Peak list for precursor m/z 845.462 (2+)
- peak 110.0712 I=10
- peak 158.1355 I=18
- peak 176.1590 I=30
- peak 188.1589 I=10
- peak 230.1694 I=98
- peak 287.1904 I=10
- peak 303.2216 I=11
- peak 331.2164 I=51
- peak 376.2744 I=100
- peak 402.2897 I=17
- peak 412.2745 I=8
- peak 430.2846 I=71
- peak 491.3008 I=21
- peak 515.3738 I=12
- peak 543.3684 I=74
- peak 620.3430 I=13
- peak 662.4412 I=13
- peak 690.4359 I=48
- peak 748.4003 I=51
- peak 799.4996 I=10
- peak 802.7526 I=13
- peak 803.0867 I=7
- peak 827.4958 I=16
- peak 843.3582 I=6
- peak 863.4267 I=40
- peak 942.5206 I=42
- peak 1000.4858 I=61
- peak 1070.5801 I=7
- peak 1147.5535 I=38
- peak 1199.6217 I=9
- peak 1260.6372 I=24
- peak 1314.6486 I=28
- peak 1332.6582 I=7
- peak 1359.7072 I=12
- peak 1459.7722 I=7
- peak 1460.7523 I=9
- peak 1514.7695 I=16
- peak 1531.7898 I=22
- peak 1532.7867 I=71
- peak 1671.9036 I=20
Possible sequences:
1. (+229.16)-TVLFHDQEDK(+229.16) - 99%
PTMs: a TMT 6/10/11-plex tag on the N-terminus and a TMT 6/10/11-plex tag on K10 | Calculated mass: 1688.9139 Da | Bonds covered: 9 of 9 | Protein match: Uncharacterized protein (NEMVEDRAFT_v1g238064, A7RGF1) | Residues: 382-391 | Taxon: Nematostella vectensis | Measured neutral mass: 1688.909 Da | Order not shown by the fragments: none
Peak assignments: 110.0712 H immonium, 230.1694 tag ion, 303.2216 a1, 331.2164 b1, 376.2744 y1, 402.2897 a2, 412.2745 b2-H2O, 430.2846 b2, 491.3008 y2, 515.3738 a3, 543.3684 b3, 620.3430 y3, 662.4412 a4, 690.4359 b4, 748.4003 y4, 799.4996 a5, 827.4958 b5, 863.4267 y5, 942.5206 b6, 1000.4858 y6, 1070.5801 b7, 1147.5535 y7, 1199.6217 b8, 1260.6372 y8, 1314.6486 b9, 1359.7072 y9

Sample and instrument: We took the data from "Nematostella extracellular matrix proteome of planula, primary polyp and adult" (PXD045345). Sample source (organism): Nematostella vectensis. Sample conditions: material: decellularized mesoglea (extracellular matrix). Digested with trypsin. The mass spectrometer was Q Exactive.